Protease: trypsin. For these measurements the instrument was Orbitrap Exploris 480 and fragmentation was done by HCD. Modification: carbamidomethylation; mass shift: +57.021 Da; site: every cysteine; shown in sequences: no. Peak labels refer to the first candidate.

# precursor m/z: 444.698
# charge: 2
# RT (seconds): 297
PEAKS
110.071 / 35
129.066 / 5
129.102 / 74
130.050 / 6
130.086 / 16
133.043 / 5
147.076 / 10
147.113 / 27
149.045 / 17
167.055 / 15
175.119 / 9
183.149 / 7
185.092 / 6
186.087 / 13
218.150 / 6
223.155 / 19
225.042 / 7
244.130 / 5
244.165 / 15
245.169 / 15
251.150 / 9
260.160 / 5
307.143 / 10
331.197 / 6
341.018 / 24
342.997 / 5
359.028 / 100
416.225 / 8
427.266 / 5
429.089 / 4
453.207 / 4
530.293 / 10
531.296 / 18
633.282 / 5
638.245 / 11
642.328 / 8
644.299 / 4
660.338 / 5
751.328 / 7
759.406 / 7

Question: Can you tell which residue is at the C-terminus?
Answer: K, that is, lysine.

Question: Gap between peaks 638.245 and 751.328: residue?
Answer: Here the gap is 113.083, a match for leucine or isoleucine (L/I) with its residue mass of 113.084.

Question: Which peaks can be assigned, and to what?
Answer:
110.071 → imm H
129.102 → y1-18
130.086 → y1-17
133.043 → imm C(cam)
147.113 → y1
223.155 → a2
251.150 → b2
307.143 → y2
453.207 → b4
638.245 → y5
751.328 → y6

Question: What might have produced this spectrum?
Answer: HISDECK (very high)